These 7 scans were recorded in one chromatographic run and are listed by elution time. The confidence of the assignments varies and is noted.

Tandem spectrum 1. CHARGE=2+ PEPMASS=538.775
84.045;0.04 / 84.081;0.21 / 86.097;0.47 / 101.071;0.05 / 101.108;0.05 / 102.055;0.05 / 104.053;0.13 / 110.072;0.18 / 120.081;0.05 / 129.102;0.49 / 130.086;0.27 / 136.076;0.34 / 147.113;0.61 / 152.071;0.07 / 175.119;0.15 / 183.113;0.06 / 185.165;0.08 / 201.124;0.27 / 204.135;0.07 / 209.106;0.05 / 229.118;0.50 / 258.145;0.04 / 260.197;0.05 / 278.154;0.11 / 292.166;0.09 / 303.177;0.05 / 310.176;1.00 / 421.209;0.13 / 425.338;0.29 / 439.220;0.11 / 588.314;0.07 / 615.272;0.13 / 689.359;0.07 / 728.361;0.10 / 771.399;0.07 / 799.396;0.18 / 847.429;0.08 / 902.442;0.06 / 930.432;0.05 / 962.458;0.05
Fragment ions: 175.12: y1 +R; 303.18: y2 +Q; 588.31: y5 +GVE; 689.36: y6 +T; 847.43: y8 +GT; 962.46: y9 +D; 229.12: b2 +LD; 201.12: a2; 258.15: a3; 84.05: E-H2O immonium; 86.10: L/I immonium; 101.07: Q immonium; 102.06: E immonium
Top hit: LDGTTGVEQR picked at isotope +1
Confidence: 95%
Likely co-fragmented peptide: RAEEELAMK/2 at m/z 538.77, with 147.11: y1; 278.15: y2; 615.27: b5; 728.36: b6; 799.40: b7; 930.43: b8

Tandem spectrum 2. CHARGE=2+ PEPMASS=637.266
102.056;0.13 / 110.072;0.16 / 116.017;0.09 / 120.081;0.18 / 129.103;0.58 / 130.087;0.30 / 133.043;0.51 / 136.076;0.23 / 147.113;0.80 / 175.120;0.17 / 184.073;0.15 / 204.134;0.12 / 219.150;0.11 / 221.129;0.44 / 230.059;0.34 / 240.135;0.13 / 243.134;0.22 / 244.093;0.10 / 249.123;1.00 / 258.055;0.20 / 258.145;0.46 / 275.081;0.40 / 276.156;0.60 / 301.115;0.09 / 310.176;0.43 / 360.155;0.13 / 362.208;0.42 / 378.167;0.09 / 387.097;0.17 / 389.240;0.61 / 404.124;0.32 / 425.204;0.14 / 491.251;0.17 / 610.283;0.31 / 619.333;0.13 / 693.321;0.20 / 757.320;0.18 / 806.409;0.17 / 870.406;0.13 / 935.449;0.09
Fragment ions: 147.11: y1 +K; 310.18: y2 +Y; 425.20: y3 +D; 610.28: y5 +GQ; 757.32: y6 +M[+15.9949]; 870.41: y7 +L; 275.08: b2 +C[+57.0215]N; 404.12: b3 +E; 129.10: y1-H2O; 130.09: y1-NH3; 693.32: y6-CH4SO; 806.41: y7-CH4SO; 935.45: y8-CH4SO; 258.06: b2-NH3; 387.10: b3-NH3; 133.04: a1; 301.12: internal GQD; 102.06: E immonium; 136.08: Y immonium
Top hit: C[+57.0215]NELM[+15.9949]GQDYK
Confidence: 99%

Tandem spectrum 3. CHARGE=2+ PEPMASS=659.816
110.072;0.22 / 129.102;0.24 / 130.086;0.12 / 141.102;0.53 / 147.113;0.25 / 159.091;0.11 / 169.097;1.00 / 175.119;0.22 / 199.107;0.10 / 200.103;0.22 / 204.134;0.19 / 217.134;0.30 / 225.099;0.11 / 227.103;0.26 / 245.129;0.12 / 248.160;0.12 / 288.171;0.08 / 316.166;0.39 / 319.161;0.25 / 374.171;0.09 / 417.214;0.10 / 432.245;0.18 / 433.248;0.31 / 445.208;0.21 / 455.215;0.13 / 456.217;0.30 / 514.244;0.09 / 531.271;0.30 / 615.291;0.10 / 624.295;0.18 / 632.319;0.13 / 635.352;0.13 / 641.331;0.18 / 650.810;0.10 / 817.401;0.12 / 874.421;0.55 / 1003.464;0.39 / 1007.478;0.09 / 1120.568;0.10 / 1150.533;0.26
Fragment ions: no assignments
Top hit: no reliable match

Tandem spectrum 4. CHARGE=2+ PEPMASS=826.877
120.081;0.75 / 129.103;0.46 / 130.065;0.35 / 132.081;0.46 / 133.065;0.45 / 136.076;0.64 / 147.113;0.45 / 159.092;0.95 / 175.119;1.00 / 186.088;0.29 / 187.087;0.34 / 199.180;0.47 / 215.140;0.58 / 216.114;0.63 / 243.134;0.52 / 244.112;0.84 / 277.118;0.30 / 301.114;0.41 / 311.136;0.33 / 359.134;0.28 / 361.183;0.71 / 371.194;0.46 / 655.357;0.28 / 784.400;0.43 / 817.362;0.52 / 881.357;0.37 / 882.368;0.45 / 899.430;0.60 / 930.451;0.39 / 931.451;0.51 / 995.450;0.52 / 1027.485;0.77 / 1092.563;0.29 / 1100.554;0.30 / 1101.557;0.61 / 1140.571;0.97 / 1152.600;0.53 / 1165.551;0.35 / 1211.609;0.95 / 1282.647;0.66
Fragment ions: 175.12: y1 +R; 361.18: y3 +GE; 881.36: y7; 244.11: b2 +GW; 359.13: b3 +D; 930.45: y8-CH4SO; 1100.55: y10-CH4SO; 216.11: a2; 817.36: p-NH3++; 301.11: internal DQG; 159.09: W immonium; 882.37: y7 isotope; 931.45: y8-CH4SO isotope; 1101.56: y10-CH4SO isotope
Top hit: GWDQGLLNM[+15.9949]C[+57.0215]VGER picked at isotope +2
Confidence: 60%

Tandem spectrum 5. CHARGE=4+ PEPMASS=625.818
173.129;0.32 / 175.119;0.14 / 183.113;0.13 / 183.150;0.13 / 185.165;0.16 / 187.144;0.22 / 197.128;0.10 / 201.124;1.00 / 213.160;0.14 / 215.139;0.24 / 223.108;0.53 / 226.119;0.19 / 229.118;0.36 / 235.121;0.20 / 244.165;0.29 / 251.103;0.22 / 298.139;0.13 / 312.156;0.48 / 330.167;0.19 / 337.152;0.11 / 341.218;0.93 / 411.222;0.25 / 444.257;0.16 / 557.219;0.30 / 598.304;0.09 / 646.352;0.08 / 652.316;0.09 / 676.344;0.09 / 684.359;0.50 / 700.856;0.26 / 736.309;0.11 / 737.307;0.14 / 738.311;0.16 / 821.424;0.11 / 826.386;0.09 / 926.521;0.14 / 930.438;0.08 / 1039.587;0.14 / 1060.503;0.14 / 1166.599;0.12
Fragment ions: 244.17: y2 +PK; 341.22: y3 +P; 1166.60: y10; 700.86: y12++ +PH; 930.44: y17++; 229.12: b2 +DL; 330.17: b3 +T; 312.16: b3-H2O; 411.22: b4-H2O; 201.12: a2; 185.17: internal VL-CO; 187.14: internal LT-CO; 197.13: internal LT-H2O; 213.16: internal VL; 215.14: internal LT; 226.12: internal QP; 235.12: internal PH; 298.14: internal PAE; 557.22: internal PAESGD
Top hit: DLTVLPAESGDPHSSSLHWQPPK picked at isotope +2
Confidence: 90%

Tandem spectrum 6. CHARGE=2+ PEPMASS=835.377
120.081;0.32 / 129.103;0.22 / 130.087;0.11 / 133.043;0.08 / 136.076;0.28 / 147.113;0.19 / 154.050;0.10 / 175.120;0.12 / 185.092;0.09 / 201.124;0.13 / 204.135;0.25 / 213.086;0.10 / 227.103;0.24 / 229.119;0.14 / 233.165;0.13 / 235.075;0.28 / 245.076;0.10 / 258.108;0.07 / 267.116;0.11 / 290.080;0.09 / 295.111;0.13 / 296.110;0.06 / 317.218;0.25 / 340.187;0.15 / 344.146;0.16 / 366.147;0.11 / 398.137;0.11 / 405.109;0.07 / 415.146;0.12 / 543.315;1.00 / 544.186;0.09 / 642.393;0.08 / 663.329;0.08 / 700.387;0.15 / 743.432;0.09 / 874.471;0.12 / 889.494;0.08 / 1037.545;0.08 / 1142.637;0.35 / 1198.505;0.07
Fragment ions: 147.11: y1 +K; 204.14: y2 +G; 317.22: y3 +I; 543.32: y5 +PE; 743.43: y7 +TV; 874.47: y8 +M; 229.12: b2 +ID; 344.15: b3 +D; 129.10: y1-H2O; 130.09: y1-NH3; 201.12: a2; 227.10: internal PE; 245.08: internal DE; 267.12: internal YM-CO; 290.08: internal EC[+57.0215]; 295.11: internal YM; 340.19: internal PEI; 405.11: internal DEC[+57.0215]; 133.04: C(cam) immonium; 136.08: Y immonium
Top hit: IDDEC[+57.0215]YMTVPEIGK
Confidence: 99%

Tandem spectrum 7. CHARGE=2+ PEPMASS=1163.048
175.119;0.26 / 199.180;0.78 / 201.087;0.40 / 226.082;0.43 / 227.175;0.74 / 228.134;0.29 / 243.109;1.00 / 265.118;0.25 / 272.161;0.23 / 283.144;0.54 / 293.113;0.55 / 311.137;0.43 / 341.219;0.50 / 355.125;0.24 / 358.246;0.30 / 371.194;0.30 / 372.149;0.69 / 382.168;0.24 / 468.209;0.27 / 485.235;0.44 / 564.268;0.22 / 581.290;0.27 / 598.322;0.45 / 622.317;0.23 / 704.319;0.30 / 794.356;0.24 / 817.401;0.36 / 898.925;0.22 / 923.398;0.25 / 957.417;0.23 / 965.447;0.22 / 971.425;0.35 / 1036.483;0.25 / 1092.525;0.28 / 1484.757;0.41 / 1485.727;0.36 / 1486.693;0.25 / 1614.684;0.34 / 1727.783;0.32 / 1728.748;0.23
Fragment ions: 971.43: y8; 1614.68: y13; 1727.78: y14 +L; 227.18: b2 +LL; 341.22: b3 +N; 598.32: b5 +QE; 817.40: b14++; 898.93: b15++ +Y; 201.09: y2-H2O; 581.29: b5-NH3; 199.18: a2; 371.19: internal QEL; 372.15: internal NQE; 485.24: internal LNQE
Top hit: LLNQELEFETHHAAYFYEA
Confidence: 90%

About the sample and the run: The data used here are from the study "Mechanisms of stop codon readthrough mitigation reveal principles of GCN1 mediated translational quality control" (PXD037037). The study covers Caenorhabditis elegans and Homo sapiens. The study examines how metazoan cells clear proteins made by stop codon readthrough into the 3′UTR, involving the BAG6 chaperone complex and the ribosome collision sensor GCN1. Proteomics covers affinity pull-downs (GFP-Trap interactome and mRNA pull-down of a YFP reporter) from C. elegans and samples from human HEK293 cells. Proteolysis was carried out with trypsin. Instrument used: Q Exactive HF. Fragmentation used: HCD.